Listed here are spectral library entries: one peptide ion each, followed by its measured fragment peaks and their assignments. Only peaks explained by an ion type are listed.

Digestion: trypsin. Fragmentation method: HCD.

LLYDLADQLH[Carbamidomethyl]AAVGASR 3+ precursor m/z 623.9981
(136.075,100) [imm. Y]
(175.118,14) [y1]
(199.179,100) [a2]
(201.122,15) [int DL-CO]
(227.174,42) [b2]
(229.116,9) [int DL]
(251.101,8) [int YD-CO]
(279.096,22) [int YD]
(300.153,14) [int DLA]
(308.169,9) [int LH[Carbamidomethyl]]
(315.128,7) [int ADQ]
(390.206,25) [y4]
(392.179,19) [int LYD]
(413.216,22) [y8²⁺]
(489.277,14) [y5]
(505.263,8) [b4]
(533.788,12) [y10²⁺]
(560.312,26) [y6]
(591.302,22) [y11²⁺]
(626.819,36) [y12²⁺]
(631.349,48) [y7]
(683.361,30) [y13²⁺]
(740.873,35) [y14²⁺]
(822.401,58) [y15²⁺]
(825.428,47) [y8]
(938.513,15) [y9]
(1181.593,12) [y11]
(1252.622,8) [y12]
Certainty: probable